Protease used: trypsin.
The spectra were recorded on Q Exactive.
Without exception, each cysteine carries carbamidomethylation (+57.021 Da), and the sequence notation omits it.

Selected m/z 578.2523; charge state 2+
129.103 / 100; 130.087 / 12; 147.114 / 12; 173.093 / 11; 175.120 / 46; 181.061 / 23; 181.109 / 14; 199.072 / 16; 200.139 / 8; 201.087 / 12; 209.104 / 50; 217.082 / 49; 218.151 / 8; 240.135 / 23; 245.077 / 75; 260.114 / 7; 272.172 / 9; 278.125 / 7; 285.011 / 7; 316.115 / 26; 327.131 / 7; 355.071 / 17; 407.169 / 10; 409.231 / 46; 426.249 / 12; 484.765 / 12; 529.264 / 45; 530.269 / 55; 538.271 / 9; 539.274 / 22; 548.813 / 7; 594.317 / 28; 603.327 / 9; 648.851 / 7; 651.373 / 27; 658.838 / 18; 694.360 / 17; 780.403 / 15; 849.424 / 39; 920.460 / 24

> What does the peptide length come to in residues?
Residue count: 10.

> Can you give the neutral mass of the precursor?
The calculation (m/z − 1.00728) × 2 returns 1154.490 Da.

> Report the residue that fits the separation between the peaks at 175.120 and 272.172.
Gap: 97.052 | Match: proline (P) | Residue mass: 97.053

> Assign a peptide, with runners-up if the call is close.
1. HAS(+79.97)EPQPGPR (confidence 99%)

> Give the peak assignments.
175.120 y(1)
181.109 a(2)
209.104 b(2)
272.172 y(2)
278.125 b(3)-H3PO4
407.169 b(4)-H3PO4
426.249 y(4)
529.264 parent-H3PO4++
780.403 y(7)
849.424 y(8)-H3PO4
920.460 y(9)-H3PO4

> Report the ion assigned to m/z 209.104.
m/z 209.104 is due to b(2), that is, the first 2 residues (HA), charge 1+.

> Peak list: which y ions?
y1, y2, y4 and y7.

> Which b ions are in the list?
b2.